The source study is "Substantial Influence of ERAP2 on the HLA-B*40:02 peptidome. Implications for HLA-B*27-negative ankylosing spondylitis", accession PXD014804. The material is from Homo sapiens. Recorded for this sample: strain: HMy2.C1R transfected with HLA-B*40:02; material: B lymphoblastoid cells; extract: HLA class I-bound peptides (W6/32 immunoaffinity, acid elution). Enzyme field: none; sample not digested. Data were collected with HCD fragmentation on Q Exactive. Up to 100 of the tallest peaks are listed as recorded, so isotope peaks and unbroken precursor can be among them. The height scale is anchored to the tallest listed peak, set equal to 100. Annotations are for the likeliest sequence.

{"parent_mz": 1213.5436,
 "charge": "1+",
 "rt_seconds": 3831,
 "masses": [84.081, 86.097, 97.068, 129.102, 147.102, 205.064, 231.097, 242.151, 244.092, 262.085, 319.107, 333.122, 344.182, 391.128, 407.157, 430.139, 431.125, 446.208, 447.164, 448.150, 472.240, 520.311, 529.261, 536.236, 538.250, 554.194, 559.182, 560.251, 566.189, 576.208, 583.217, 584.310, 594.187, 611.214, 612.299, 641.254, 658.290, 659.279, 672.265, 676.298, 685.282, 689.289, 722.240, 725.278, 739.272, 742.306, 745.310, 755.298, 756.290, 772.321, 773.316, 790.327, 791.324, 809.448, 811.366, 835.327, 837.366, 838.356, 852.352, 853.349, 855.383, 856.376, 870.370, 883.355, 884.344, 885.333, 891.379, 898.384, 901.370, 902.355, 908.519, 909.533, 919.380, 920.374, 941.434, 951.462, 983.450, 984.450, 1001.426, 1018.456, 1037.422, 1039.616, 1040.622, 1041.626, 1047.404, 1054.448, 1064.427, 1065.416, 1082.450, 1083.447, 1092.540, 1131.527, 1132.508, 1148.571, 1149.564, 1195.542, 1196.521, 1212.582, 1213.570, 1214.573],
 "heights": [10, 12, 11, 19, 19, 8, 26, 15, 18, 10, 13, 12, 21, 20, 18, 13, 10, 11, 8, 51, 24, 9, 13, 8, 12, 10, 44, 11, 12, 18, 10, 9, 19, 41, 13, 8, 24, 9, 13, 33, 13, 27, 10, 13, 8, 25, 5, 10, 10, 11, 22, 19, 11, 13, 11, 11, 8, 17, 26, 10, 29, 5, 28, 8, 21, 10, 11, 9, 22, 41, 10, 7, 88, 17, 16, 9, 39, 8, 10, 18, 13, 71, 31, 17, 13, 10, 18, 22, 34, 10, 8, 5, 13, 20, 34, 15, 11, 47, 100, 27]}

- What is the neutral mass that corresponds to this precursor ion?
  M = (m/z − 1.00728) × 1 = 1212.536 Da.

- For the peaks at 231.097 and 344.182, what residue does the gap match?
  The step is 113.085; leucine or isoleucine (L/I) has residue mass 113.084 and matches it.

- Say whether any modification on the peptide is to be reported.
  Yes, modified as follows: oxidation on M6.

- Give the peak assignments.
  538.250: y4; 685.282: y5 +M[+15.9949]; 742.306: y6 +G; 870.370: y7 +Q; 983.450: y8 +L; 231.097: b2 +TE; 344.182: b3 +L; 472.240: b4 +Q; 529.261: b5 +G; 676.298: b6 +M[+15.9949]; 919.380: b8 +NE; 1082.450: b9 +Y; 725.278: y6-NH3; 852.352: y7-H2O; 612.299: b6-CH4SO; 658.290: b6-H2O; 772.321: b7-H2O; 773.316: b7-NH3; 855.383: b8-CH4SO; 901.370: b8-H2O; 902.355: b8-NH3; 1064.427: b9-H2O; 1065.416: b9-NH3; 1054.448: a9; 1196.521: p-NH3; 319.107: GM[+15.9949]N internal; 333.122: QGM[+15.9949] internal; 391.128: M[+15.9949]NE internal; 407.157: NEY internal; 446.208: LQGM[+15.9949] internal; 447.164: QGM[+15.9949]N internal; 448.150: GM[+15.9949]NE internal; 554.194: M[+15.9949]NEY internal; 86.097: imm(L/I); 853.349: y7-H2O iso1; 984.450: y8 iso1; 1083.447: b9 iso1

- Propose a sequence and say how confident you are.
  TELQGM[+15.9949]NEYL (confidence 0.99)